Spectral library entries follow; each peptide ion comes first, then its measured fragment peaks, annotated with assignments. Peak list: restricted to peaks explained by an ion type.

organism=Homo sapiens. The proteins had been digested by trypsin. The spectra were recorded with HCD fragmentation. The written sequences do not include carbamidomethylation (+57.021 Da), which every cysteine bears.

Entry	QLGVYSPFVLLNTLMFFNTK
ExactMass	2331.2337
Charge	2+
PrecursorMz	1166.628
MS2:
2092.0857,7.8 [y18 iso1];
2091.0964,3.3 [y18];
1936.0048,32.2 [y16 iso1];
1935.0155,23.5 [y16];
1916.9961,3.2 [y16-H2O];
1772.9410,47.6 [y15 iso1];
1771.9440,33.6 [y15];
1685.9130,100.0 [y14 iso1];
1684.9156,84.8 [y14];
1666.8929,7.9 [y14-H2O];
1587.8625,7.5 [y13];
1440.8059,13.4 [y12];
1341.7246,46.6 [y11];
1324.7101,8.1 [y11-NH3];
1228.6361,25.2 [y10];
1115.5509,26.9 [y9];
1001.5101,14.6 [y8];
973.5061,3.4 [b9-H2O];
900.4709,15.6 [y7];
875.4330,3.5 [b8-NH3];
787.3864,17.3 [y6];
656.3384,21.3 [y5];
648.3334,3.8 [b6];
631.3132,13.8 [b6-NH3];
630.3262,10.9 [b6-H2O];
561.3022,8.3 [b5];
543.2946,9.4 [b5-H2O];
509.2718,18.6 [y4];
457.2817,4.4 [internal PFVL];
398.2392,21.2 [b4];
381.2126,26.4 [b4-NH3];
380.2300,16.7 [b4-H2O];
370.2459,9.3 [a4];
362.2047,12.5 [y3];
344.1960,10.0 [y3-H2O];
332.1606,4.3 [internal SPF];
299.1715,24.7 [b3];
282.1447,3.8 [b3-NH3];
270.1818,4.6 [internal LGV];
251.1021,4.7 [internal YS];
245.1291,9.3 [internal PF];
242.1497,15.6 [b2];
225.1232,3.7 [b2-NH3];
224.1388,3.6 [b2-H2O];
214.1550,14.7 [a2]
//
Reliability: firm

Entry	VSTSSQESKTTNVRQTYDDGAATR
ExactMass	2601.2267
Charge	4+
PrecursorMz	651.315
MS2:
1158.0425,3.4 [y21^2+];
1114.5266,3.5 [y20^2+];
1071.5187,5.4 [y19^2+ iso1];
1071.0120,3.3 [y19^2+];
1006.9866,13.7 [b18^2+];
942.4646,22.1 [y17^2+];
898.9492,8.9 [y16^2+];
835.0605,100.0 [y23^3+];
834.9026,19.8 [y15^2+];
806.0502,93.0 [y22^3+];
784.3768,9.6 [y14^2+];
772.3675,34.2 [y21^3+];
743.3577,24.8 [y20^3+];
733.8555,6.6 [y13^2+];
714.6818,5.2 [y19^3+ iso1];
714.3489,3.4 [y19^3+];
705.3168,5.7 [y7];
671.6611,3.8 [b18^3+];
628.6448,4.9 [y17^3+];
627.2970,5.1 [y11^2+];
590.2903,11.8 [y6];
475.2628,20.0 [y5];
347.2052,6.3 [y3];
345.1418,3.9 [internal SQE];
270.1447,7.5 [b3-H2O];
258.1087,6.2 [internal QE];
240.0986,3.5 [internal QE-H2O];
216.0988,3.8 [internal SQ];
189.0872,8.6 [internal ST];
187.1079,29.9 [b2];
175.1190,5.9 [y1];
171.0766,7.2 [internal ST-H2O];
169.0980,3.2 [b2-H2O];
161.0922,6.4 [internal ST-CO];
159.1130,40.7 [a2];
143.0822,3.4 [internal AA];
136.0759,5.0 [imm. Y];
101.0719,3.6 [imm. Q]
//
Reliability: firm

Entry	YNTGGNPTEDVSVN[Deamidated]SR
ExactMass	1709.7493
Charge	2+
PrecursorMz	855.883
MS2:
777.3715,26.6 [y7];
662.3454,36.4 [y6];
607.2473,6.4 [b6];
590.2175,7.1 [b6-NH3];
589.2349,7.8 [b6-H2O];
563.2764,30.3 [y5];
552.7609,15.7 [y10^2+];
542.2460,5.0 [internal PTEDV];
493.2028,4.9 [b5];
476.2452,7.0 [y4];
476.1762,5.5 [b5-NH3];
475.1925,5.0 [b5-H2O];
443.1756,14.9 [internal PTED];
379.1599,9.9 [b3];
377.1768,17.9 [y3];
360.1505,4.9 [y3-NH3];
330.1401,23.3 [internal NTGG];
328.1490,4.9 [internal PTE];
278.1129,38.6 [b2];
262.1504,100.0 [y2];
261.0860,10.0 [b2-NH3];
250.1181,6.0 [a2];
229.0929,6.0 [internal GGN];
216.0974,12.9 [internal TGG];
198.0867,5.0 [internal TGG-H2O];
175.1185,7.7 [y1];
136.0754,57.0 [imm. Y]
//
Reliability: firm

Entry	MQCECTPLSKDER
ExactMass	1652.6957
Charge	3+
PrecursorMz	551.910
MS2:
1105.5275,10.7 [y9];
945.5004,5.5 [y8];
844.4531,63.2 [y7];
753.3263,21.1 [y12-NH3^2+];
752.8289,5.7 [y12-H2O^2+];
697.8066,52.4 [y11^2+];
634.3182,26.5 [y5];
617.7926,17.8 [y10^2+];
450.1114,5.3 [internal CEC];
422.7312,27.3 [y7^2+];
419.1881,11.1 [y3];
304.1620,74.1 [y2];
260.1064,34.7 [b2];
243.0797,18.2 [b2-NH3];
175.1191,38.6 [y1];
133.0432,13.6 [imm. C(cam)];
104.0534,100.0 [imm. M];
102.0554,21.6 [imm. E];
101.0715,15.6 [imm. Q]
//
Reliability: good

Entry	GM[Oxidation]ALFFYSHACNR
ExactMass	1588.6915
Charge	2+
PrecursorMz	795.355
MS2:
1385.6481,15.7 [y11];
1314.6079,15.9 [y10];
1201.5253,97.8 [y9];
1184.5054,7.3 [y9-NH3];
1054.4563,100.0 [y8];
1037.4302,6.0 [y8-NH3];
907.3875,75.7 [y7];
782.3956,5.4 [b7-CH4SO];
763.3567,13.4 [parent-CH4SO^2+];
744.3238,57.9 [y6];
727.2975,6.4 [y6-NH3];
693.3273,6.9 [y11^2+];
657.8085,6.3 [y10^2+];
657.2912,29.8 [y5];
640.2657,3.9 [y5-NH3];
619.3266,4.3 [b6-CH4SO];
601.2668,13.2 [y9^2+];
536.2554,4.8 [b5];
527.7313,6.8 [y8^2+];
520.2318,19.0 [y4];
508.2609,5.5 [a5];
472.2573,7.8 [b5-CH4SO];
449.1942,12.5 [y3];
389.1864,7.3 [b4];
361.1916,10.7 [a4];
325.1879,6.7 [b4-CH4SO];
289.1630,6.9 [y2];
276.1024,81.1 [b3];
212.1039,15.6 [b3-CH4SO];
205.0651,52.7 [b2];
175.1198,11.7 [y1];
141.0664,7.6 [b2-CH4SO];
136.0764,6.4 [imm. Y];
120.0815,17.5 [imm. F];
110.0721,21.9 [imm. H]
//
Reliability: firm